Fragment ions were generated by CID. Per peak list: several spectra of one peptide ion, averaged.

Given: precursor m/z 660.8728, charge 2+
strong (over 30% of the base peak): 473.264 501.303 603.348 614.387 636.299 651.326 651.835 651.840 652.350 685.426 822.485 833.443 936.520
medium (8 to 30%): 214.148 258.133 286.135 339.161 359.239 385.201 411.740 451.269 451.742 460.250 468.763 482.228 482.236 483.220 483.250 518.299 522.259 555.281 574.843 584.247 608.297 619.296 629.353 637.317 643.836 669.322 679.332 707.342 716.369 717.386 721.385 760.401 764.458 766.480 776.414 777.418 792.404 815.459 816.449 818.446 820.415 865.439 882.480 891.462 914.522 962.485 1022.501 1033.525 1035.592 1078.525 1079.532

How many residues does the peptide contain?
Peptide length = 13 residues.

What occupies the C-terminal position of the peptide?
It is arginine (R).

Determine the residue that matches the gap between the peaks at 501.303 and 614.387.
The two peaks differ by 113.084; this matches leucine or isoleucine (L/I), residue mass 113.084.

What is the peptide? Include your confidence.
N[Deamidated]GLVNHALAAALR
Chance of being right: 99%

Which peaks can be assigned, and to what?
286.135 is b3; 359.239 is y3; 385.201 is b4; 411.740 is y8^2; 460.250 is y9-NH3^2; 468.763 is y9^2; 501.303 is y5; 518.299 is y10^2; 574.843 is y11^2; 603.348 is y12^2; 608.297 is a6; 614.387 is y6; 636.299 is b6; 652.350 is p-NH3^2; 679.332 is a7; 685.426 is y7; 707.342 is b7; 820.415 is b8; 822.485 is y8; 891.462 is b9; 936.520 is y9; 962.485 is b10; 1033.525 is b11; 1035.592 is y10

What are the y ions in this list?
y3, y5, y6, y7, y8, y9, y10, y11 and y12.

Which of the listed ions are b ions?
b3, b4, b6, b7, b8, b9, b10 and b11.

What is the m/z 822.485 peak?
The annotation at m/z 822.485 is y8, which stands for the last 8 residues (HALAAALR), charge 1+.